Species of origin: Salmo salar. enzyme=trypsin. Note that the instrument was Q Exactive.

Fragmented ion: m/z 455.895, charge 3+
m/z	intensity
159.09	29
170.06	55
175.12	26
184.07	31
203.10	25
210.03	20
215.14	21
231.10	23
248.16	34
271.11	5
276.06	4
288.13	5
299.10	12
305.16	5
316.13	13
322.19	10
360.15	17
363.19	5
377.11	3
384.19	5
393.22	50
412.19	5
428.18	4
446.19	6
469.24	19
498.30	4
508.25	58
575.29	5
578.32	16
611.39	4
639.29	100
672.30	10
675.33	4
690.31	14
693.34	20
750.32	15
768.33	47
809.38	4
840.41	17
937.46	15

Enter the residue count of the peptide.
Number of residues: 11.

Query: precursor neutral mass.
Taking the proton mass 1.00728 off the m/z and then multiplying by 3 gives 1364.663 Da.

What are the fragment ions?
159.09 is imm. W, 248.16 is y2, 288.13 is a2, 316.13 is b2, 360.15 is int. PFD, 363.19 is y3, 446.19 is int. DSKD, 469.24 is y8²⁺, 508.25 is b4-H2O, 575.29 is int. PFDSK, 578.32 is y5, 675.33 is y6-H2O, 690.31 is int. PFDSKD, 693.34 is y6, 840.41 is y7, 937.46 is y8

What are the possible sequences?
WEIPFDSKDTK (99%)

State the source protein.
Thyroxine-binding globulin (LOC106580072, A0A1S3NL72), residues 237 to 247.

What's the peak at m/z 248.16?
The identity of the m/z 248.16 peak is y2: the last 2 residues (TK), charge 1+.

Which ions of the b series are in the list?
b2.